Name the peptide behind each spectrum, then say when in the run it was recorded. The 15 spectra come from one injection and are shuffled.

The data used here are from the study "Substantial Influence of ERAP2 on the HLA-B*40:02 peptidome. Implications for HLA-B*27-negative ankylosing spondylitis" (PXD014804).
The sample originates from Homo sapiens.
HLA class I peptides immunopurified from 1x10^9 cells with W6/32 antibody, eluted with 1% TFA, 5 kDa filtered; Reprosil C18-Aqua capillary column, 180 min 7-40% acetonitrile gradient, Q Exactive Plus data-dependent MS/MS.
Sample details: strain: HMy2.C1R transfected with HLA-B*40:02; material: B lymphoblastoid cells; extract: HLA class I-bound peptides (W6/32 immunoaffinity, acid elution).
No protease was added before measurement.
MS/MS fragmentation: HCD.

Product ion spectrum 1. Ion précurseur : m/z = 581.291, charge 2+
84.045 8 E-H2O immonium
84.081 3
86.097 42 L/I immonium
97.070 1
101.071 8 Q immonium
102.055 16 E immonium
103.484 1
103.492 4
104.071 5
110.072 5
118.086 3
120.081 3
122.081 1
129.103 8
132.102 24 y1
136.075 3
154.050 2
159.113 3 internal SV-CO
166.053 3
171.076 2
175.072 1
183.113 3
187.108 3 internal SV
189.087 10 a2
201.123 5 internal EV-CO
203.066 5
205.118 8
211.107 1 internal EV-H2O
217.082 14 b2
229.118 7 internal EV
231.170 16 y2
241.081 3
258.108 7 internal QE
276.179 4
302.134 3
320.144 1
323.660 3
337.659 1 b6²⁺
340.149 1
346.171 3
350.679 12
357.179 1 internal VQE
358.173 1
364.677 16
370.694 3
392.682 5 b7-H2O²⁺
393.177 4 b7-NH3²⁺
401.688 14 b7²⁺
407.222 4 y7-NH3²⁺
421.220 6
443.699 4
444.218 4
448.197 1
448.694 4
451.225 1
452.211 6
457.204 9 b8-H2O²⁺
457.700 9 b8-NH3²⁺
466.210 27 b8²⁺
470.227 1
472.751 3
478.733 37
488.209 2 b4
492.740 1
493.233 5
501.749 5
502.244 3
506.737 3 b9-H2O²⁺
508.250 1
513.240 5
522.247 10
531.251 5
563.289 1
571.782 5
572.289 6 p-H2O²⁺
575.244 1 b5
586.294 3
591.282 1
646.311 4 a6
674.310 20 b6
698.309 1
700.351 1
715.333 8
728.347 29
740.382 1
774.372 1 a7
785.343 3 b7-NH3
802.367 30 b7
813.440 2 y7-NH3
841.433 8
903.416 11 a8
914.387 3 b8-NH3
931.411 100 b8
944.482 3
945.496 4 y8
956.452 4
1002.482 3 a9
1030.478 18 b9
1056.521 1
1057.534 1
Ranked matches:
- SEDRSVQEVL, 99%
tR = 52.3 min

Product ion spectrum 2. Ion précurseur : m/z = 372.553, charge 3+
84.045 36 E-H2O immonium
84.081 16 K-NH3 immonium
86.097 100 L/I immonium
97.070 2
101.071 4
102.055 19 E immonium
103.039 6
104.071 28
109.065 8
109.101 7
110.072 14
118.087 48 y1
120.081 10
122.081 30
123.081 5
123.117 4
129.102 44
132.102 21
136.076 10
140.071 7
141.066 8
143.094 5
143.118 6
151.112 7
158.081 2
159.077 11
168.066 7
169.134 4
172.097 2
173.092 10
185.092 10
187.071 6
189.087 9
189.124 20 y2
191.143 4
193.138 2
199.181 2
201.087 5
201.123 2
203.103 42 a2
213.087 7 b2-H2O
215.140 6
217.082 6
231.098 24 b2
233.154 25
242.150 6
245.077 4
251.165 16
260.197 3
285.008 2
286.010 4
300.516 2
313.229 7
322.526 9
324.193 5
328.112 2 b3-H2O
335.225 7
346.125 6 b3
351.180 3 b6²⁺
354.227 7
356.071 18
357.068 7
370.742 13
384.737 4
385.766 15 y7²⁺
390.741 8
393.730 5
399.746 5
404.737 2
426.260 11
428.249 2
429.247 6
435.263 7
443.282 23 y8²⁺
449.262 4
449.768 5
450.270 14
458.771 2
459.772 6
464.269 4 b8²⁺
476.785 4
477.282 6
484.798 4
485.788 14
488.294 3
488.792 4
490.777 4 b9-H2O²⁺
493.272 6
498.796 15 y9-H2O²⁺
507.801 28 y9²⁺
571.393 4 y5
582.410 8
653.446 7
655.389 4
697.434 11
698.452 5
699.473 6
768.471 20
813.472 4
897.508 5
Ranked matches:
- TEDAKRLIAV, 99%
tR = 50.7 min

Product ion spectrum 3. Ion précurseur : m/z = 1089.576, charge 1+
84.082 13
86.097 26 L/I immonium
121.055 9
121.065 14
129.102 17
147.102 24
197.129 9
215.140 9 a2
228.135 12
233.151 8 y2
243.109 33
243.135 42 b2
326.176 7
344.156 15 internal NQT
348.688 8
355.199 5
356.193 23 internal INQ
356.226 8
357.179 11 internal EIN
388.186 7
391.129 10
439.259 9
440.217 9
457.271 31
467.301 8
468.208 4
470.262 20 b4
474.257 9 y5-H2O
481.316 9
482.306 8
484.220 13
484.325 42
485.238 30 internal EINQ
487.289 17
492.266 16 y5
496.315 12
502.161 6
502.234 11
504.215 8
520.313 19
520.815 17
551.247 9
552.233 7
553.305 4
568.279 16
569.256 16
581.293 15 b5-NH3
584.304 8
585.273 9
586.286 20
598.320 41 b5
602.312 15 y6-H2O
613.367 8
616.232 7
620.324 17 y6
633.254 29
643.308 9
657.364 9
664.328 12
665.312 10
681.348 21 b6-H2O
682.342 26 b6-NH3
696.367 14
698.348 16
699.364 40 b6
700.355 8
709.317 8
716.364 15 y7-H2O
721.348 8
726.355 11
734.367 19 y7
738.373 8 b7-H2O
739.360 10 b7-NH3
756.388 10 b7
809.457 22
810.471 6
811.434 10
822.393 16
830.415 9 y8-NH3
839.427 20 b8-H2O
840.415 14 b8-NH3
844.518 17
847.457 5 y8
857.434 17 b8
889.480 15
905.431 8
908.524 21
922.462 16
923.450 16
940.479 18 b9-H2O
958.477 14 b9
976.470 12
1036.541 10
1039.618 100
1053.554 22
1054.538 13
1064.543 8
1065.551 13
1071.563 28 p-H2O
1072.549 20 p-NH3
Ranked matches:
- IEINQTGTTL, 99%
tR = 65.1 min

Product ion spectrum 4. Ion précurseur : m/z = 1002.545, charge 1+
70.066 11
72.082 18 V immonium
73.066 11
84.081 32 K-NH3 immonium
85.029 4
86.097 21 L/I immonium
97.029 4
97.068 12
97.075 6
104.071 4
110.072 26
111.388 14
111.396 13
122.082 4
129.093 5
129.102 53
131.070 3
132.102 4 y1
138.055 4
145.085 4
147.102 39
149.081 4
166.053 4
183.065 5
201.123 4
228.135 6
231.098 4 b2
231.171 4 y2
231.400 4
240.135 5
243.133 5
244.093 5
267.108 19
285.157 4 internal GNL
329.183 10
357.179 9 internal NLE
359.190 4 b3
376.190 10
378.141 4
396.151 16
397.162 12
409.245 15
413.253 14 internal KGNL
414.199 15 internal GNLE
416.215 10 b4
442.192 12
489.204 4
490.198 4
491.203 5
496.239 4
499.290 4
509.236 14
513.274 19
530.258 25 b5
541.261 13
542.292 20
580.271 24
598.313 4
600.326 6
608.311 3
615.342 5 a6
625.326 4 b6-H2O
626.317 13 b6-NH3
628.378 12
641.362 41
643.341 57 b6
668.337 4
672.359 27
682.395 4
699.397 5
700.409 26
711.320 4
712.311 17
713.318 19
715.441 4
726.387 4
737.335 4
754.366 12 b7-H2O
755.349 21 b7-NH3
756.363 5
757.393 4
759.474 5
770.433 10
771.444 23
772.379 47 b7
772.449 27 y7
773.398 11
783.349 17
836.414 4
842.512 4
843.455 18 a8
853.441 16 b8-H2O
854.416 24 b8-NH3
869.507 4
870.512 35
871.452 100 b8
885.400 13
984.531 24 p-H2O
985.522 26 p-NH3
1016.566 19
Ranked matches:
- TEKGNLEVL, 99%
tR = 53.7 min

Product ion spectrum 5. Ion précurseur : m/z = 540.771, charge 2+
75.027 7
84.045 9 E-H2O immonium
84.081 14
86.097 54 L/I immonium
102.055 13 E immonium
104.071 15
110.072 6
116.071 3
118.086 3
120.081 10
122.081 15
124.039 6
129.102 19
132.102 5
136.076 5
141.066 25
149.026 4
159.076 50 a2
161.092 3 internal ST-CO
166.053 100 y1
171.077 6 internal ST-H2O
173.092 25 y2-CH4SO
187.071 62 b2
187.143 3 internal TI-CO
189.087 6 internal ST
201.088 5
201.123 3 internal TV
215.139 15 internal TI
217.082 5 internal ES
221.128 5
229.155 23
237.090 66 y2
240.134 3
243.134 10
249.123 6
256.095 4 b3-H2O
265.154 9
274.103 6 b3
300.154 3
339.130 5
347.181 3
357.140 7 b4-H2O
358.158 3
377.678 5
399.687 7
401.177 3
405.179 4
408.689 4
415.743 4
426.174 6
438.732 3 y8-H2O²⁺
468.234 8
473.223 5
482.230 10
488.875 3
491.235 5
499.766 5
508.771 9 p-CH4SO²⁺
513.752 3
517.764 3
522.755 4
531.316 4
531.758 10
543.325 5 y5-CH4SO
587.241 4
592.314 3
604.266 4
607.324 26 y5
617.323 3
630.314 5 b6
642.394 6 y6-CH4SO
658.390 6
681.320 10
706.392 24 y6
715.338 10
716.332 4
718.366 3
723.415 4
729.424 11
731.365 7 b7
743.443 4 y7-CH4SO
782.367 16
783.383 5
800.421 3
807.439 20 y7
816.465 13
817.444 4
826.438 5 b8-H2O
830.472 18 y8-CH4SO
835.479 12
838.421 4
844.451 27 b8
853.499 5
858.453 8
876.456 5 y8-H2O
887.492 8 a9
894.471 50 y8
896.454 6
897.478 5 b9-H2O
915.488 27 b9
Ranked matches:
- GESTVRTIAM[Oxidation], 99%
tR = 33.5 min

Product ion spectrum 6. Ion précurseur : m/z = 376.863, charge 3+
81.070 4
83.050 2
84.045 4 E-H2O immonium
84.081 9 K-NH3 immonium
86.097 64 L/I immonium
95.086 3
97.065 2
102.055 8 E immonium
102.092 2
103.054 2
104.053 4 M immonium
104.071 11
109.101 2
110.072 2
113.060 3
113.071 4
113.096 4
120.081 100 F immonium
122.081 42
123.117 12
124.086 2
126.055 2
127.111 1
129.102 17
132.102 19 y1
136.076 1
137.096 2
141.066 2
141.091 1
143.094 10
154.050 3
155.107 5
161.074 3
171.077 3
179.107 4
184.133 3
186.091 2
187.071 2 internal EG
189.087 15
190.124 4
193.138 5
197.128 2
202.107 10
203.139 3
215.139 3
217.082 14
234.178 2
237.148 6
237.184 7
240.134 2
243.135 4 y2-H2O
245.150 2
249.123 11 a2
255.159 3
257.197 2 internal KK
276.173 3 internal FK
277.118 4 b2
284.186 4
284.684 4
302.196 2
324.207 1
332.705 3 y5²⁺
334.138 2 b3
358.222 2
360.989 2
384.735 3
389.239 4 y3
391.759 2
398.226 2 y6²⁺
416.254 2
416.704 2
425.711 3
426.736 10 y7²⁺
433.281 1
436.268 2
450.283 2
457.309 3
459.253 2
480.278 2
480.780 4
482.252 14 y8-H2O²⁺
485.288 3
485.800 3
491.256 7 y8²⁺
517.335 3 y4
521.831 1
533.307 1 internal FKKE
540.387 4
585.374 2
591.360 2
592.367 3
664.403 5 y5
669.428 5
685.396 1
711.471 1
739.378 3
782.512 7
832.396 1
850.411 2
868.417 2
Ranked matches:
- FEGMFKKEL, 99%
tR = 60.7 min

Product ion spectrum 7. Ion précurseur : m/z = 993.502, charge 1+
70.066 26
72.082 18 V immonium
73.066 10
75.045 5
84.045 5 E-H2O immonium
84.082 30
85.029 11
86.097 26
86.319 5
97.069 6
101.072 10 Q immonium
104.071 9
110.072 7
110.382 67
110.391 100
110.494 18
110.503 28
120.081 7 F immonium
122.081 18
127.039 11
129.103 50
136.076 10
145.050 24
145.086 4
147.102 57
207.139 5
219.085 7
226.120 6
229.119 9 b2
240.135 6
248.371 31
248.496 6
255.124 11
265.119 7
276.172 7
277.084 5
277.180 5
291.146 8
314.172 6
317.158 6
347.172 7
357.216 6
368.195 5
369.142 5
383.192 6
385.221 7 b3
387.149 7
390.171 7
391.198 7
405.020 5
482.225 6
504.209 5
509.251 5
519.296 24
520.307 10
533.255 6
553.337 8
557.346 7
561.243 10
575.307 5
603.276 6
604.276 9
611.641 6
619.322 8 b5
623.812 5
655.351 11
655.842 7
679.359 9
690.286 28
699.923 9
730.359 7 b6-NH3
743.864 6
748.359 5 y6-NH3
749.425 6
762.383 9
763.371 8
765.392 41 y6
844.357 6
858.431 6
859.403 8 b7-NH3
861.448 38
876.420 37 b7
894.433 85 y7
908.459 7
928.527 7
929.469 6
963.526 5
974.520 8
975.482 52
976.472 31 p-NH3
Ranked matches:
- VERFSQEV, 98%
tR = 44.8 min

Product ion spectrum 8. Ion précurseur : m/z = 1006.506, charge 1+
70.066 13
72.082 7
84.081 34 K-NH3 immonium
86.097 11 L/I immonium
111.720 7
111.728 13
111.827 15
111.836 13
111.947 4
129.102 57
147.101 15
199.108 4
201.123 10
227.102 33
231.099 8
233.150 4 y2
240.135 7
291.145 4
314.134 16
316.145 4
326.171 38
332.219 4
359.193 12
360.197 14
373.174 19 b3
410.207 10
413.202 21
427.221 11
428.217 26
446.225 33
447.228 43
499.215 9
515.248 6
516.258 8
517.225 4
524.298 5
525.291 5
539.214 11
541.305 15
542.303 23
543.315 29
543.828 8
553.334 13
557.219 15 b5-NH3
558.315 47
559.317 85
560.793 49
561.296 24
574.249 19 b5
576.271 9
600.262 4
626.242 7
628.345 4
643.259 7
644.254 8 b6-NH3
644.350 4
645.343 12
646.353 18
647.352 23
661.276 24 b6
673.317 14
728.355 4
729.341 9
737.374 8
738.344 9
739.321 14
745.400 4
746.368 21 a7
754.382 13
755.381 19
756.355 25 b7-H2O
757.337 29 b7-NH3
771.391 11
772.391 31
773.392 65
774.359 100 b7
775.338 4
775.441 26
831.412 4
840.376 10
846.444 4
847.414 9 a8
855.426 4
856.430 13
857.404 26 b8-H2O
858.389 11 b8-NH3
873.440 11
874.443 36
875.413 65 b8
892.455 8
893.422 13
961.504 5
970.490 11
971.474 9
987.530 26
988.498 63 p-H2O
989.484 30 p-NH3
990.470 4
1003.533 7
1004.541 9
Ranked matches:
- KEDSNSLTL, 99%
tR = 48.0 min

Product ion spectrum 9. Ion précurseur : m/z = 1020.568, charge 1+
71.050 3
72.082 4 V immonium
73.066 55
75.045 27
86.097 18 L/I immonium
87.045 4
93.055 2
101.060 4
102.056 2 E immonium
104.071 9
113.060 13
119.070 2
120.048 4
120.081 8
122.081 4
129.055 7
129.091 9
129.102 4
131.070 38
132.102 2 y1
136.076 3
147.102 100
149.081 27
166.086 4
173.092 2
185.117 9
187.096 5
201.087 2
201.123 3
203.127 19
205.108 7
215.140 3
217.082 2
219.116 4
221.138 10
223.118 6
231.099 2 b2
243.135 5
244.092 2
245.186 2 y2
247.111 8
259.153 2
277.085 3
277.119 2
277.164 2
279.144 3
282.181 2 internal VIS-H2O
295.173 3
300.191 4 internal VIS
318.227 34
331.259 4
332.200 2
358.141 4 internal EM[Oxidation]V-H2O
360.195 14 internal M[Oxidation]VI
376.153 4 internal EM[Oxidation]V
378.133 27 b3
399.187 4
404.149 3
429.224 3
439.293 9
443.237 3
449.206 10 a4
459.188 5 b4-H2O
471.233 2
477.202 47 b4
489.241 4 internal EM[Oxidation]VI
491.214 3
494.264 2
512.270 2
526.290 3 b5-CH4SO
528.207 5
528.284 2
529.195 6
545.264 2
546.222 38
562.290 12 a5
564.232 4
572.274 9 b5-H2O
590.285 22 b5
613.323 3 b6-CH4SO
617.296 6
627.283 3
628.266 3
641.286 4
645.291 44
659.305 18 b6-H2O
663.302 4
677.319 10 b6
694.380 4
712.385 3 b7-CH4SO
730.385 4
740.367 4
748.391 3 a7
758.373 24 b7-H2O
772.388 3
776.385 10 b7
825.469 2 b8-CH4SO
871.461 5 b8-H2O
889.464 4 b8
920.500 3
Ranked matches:
- TEM[Oxidation]VISVLL, 99%
tR = 97.9 min

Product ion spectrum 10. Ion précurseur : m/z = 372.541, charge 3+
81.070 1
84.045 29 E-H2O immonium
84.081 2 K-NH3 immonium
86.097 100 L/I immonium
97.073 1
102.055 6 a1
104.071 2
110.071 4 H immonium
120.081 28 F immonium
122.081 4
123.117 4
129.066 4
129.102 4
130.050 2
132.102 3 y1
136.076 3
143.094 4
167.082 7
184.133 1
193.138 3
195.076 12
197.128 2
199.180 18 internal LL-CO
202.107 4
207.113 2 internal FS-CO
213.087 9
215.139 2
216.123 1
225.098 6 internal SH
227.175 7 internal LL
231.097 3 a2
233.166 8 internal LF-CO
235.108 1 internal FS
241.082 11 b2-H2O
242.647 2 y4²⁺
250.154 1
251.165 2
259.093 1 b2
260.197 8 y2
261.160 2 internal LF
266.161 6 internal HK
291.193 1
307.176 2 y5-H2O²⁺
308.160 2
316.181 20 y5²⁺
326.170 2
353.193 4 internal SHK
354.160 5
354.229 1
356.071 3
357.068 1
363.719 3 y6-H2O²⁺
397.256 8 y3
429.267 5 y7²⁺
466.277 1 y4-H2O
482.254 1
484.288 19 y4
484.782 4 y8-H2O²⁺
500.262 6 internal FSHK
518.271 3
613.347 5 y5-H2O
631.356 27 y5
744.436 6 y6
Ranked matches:
- EELLFSHKL, 99%
tR = 68.1 min

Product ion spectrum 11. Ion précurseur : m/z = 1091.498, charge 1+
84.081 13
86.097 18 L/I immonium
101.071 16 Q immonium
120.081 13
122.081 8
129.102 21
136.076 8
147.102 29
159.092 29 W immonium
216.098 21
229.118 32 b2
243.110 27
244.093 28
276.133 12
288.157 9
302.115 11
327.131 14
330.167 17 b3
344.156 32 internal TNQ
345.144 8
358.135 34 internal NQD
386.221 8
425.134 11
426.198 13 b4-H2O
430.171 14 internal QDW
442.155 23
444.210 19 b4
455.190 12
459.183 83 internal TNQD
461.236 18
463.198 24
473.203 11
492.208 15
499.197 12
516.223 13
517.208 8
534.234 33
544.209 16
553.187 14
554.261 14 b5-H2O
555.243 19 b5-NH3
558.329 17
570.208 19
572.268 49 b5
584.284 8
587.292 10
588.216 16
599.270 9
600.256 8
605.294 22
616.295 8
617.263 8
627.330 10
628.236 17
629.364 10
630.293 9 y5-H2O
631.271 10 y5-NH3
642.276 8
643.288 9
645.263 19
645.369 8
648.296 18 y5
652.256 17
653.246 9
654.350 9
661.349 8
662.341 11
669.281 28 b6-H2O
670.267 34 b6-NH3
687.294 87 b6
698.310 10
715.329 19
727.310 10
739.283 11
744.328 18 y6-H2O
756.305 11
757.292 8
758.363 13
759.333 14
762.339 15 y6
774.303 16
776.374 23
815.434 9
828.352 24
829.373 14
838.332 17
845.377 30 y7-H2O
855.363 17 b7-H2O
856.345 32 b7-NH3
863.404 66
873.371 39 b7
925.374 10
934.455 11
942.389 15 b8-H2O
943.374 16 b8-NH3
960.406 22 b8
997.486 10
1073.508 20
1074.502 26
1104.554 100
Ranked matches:
- VETNQDWSL, 99%
tR = 74.3 min

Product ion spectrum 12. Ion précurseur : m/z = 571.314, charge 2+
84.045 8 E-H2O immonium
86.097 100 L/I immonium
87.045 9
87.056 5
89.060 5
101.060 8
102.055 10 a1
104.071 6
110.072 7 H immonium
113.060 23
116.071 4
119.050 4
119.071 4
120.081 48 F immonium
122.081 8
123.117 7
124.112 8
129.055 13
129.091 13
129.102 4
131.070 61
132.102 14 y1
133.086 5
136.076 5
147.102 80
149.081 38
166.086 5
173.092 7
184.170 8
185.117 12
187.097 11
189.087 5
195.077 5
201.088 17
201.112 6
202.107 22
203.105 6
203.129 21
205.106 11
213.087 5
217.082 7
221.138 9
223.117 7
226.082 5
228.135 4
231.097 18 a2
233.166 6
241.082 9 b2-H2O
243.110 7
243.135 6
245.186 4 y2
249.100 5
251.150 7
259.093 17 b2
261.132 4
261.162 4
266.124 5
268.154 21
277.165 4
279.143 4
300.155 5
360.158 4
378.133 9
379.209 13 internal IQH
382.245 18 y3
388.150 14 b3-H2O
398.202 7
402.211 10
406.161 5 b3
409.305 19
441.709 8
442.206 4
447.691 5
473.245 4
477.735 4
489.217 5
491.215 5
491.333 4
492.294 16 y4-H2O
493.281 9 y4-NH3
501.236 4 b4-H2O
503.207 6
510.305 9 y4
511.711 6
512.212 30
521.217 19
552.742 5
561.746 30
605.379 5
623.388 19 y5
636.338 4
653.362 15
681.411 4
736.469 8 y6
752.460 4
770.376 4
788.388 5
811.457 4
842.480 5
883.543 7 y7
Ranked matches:
- EEFLIQHLL, 90%
tR = 102.8 min

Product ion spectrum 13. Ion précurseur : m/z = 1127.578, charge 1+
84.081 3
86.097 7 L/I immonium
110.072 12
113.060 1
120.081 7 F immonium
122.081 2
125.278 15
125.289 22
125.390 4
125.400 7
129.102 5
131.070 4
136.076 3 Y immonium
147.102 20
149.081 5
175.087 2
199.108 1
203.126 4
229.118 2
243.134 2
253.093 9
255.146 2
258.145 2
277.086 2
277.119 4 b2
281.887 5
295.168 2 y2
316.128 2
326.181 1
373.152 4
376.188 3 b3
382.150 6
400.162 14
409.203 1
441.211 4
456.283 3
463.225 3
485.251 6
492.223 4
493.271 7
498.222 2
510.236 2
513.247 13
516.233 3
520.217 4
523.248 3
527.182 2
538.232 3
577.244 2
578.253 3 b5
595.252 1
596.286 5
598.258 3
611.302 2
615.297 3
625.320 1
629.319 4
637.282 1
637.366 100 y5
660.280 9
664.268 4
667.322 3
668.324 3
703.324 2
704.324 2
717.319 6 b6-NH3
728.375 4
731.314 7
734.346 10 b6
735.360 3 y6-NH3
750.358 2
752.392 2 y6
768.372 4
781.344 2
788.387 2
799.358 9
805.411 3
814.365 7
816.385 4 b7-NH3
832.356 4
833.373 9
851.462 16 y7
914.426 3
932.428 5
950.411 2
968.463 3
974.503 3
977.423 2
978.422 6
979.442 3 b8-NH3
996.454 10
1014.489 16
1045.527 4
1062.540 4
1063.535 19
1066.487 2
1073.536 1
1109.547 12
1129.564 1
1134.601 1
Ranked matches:
- FEVDSRVYL, 99%
tR = 77.3 min

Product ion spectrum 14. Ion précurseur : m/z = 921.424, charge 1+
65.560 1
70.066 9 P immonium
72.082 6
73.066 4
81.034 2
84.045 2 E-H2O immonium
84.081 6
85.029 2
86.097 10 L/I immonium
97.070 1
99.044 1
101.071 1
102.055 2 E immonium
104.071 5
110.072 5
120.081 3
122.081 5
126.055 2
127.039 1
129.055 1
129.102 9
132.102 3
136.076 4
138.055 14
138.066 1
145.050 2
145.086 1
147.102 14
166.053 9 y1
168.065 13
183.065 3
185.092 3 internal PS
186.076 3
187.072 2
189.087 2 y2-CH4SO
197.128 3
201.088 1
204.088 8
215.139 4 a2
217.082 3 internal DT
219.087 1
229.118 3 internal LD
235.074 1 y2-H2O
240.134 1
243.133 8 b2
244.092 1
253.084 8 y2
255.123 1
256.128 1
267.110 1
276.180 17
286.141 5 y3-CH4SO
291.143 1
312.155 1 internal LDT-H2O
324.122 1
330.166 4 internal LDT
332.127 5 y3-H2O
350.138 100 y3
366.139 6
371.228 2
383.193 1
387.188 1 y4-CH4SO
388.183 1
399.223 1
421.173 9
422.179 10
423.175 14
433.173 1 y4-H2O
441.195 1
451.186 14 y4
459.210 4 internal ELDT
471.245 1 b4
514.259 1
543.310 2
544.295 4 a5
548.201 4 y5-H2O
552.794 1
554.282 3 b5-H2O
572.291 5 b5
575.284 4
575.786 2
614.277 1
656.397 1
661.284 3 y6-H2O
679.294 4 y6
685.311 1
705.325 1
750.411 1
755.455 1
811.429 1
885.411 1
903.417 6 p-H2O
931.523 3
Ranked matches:
- IELDTPSM[Oxidation], 99%
tR = 51.8 min

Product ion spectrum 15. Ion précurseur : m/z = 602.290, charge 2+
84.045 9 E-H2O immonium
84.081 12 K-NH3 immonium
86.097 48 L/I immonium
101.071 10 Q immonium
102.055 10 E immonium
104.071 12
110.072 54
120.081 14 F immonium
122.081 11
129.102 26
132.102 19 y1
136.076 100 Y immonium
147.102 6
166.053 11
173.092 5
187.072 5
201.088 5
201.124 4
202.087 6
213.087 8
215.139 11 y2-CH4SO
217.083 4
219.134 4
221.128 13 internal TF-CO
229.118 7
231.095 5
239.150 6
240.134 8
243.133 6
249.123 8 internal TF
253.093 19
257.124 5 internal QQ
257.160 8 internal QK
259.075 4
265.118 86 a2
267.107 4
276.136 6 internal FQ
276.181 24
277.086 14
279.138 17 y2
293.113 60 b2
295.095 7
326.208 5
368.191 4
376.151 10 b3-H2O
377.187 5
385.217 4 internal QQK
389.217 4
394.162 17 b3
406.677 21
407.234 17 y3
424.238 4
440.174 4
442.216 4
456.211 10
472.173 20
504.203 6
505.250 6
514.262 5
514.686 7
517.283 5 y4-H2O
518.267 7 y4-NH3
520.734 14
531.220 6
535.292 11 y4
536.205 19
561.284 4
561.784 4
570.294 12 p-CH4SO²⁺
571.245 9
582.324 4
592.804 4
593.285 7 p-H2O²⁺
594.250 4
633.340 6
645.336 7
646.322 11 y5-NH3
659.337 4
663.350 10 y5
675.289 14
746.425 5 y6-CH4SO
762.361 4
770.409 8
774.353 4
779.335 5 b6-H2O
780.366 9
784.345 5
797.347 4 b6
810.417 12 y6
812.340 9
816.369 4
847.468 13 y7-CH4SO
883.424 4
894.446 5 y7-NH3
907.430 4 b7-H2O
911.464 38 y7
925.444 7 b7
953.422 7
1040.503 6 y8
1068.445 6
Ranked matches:
- YETFQQKM[Oxidation]L, 99%
tR = 51.9 min